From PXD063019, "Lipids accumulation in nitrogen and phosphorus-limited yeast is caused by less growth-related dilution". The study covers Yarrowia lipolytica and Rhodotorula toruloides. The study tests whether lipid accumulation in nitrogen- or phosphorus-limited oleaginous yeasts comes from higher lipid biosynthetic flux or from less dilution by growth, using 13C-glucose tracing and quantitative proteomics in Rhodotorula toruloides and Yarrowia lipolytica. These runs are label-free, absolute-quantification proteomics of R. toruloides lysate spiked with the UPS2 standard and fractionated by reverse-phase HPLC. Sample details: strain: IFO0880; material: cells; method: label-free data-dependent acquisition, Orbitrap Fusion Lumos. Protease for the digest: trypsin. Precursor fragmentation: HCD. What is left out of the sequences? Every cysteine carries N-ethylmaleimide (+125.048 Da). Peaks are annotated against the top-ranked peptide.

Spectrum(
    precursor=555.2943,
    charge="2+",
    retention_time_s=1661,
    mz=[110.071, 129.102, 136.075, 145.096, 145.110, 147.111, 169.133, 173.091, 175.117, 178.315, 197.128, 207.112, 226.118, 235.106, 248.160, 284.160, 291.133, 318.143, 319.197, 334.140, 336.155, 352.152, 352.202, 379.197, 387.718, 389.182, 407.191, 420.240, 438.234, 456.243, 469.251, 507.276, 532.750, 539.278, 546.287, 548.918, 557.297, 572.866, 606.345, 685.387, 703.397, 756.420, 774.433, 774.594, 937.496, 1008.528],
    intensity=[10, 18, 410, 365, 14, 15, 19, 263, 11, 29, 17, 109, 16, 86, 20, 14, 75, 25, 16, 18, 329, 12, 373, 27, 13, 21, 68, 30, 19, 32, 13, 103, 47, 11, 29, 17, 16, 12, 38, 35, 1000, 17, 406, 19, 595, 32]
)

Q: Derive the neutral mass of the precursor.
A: Mass (neutral) 1108.574 Da, computed as (m/z − 1.00728) × 2.

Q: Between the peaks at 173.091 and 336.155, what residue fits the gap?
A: The distance between the peaks is 163.064, which fits the residue mass of tyrosine (Y), 163.063.

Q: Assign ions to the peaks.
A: 147.111 (y1), 248.160 (y2), 319.197 (y3), 420.240 (y4), 507.276 (y5), 606.345 (y6), 703.397 (y7), 352.202 (y7²⁺), 774.433 (y8), 387.718 (y8²⁺), 937.496 (y9), 469.251 (y9²⁺), 1008.528 (y10), 173.091 (b2), 336.155 (b3), 407.191 (b4), 129.102 (y1-H2O), 685.387 (y7-H2O), 756.420 (y8-H2O), 318.143 (b3-H2O), 389.182 (b4-H2O), 145.096 (a2), 379.197 (a4), 546.287 (p-H2O²⁺), 169.133 (internal PV-CO), 197.128 (internal PV), 207.112 (internal AY-CO), 235.106 (internal AY), 284.160 (internal PVS), 456.243 (internal PVSTA), 136.075 (imm. Y)

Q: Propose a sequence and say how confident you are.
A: TAYAPVSTATK [confident, 99%]

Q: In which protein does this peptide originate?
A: Phytanoyl-CoA dioxygenase (AAT19DRAFT_11964, A0A2T0AEV2, Rhodotorula toruloides), residues 312 to 322 (not unique: other genes encoding it, 2).

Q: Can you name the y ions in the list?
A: y1, y2, y3, y4, y5, y6, y7, y8, y9 and y10.

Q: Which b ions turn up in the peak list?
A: b2, b3 and b4.

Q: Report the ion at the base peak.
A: The peak at m/z 703.397 comes from y7, that is, the last 7 residues (PVSTATK), charge 1+.